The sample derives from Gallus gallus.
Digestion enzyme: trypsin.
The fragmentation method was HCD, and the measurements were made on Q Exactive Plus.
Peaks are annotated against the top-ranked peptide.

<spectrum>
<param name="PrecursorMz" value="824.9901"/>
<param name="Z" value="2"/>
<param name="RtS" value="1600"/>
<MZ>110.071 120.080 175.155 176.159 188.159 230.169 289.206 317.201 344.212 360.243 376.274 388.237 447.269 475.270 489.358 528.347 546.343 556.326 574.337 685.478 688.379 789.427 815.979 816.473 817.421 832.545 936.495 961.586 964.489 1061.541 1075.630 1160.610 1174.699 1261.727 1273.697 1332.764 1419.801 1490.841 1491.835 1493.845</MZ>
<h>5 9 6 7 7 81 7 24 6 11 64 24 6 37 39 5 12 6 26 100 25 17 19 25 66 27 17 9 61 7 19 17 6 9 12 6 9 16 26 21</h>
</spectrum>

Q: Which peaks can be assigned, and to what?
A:
- 376.274: y(1) +K[TMT6plex]
- 489.358: y(2) +L
- 685.478: y(4) +PV
- 832.545: y(5) +F
- 961.586: y(6) +E
- 1075.630: y(7) +N
- 1174.699: y(8) +V
- 1261.727: y(9) +S
- 1332.764: y(10) +A
- 317.201: b(1) +[TMT6plex]-S
- 388.237: b(2) +A
- 475.270: b(3) +S
- 574.337: b(4) +V
- 688.379: b(5) +N
- 817.421: b(6) +E
- 964.489: b(7) +F
- 1061.541: b(8) +P
- 1160.610: b(9) +V
- 1273.697: b(10) +L
- 556.326: b(4)-18
- 289.206: a(1)
- 360.243: a(2)
- 546.343: a(4)
- 789.427: a(6)
- 936.495: a(7)
- 815.979: parent-18^2+
- 816.473: parent-17^2+
- 120.080: F immonium
- 230.169: tag ion

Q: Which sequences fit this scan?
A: [TMT6plex]-SASVNEFPVLK[TMT6plex] [99%]

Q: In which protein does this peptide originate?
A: Exportin-2 (CSE1L, A0A8V0ZVB3), residues 488 to 498.

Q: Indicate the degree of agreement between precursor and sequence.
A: The calculated m/z equals 824.9874; accordingly, the error equals +3.3 ppm.

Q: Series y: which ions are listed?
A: y1, y2, y4, y5, y6, y7, y8, y9 and y10.